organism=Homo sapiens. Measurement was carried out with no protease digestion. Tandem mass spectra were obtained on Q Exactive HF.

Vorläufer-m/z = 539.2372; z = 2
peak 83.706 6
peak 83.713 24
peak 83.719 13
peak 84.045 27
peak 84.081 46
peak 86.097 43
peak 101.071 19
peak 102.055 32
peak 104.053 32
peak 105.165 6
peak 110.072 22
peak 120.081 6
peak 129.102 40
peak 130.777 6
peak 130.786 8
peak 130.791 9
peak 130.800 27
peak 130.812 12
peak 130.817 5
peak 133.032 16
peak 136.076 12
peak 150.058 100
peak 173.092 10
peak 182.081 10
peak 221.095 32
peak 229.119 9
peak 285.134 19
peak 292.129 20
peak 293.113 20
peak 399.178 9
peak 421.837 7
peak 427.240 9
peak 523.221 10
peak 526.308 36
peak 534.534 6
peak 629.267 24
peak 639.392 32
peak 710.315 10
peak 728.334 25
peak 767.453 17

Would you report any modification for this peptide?
No, none.

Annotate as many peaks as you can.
{"y1": 150.058, "y2": 221.095, "b2": 285.134, "b3": 399.178, "b5": 629.267, "b6": 728.334, "imm E-H2O": 84.045, "imm E": 102.055, "imm M": 104.053, "imm H": 110.072, "imm F": 120.081}

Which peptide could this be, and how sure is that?
FHNTEVEAM 99%

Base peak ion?
It is y1 at m/z 150.058: the last residue (M), charge 1+.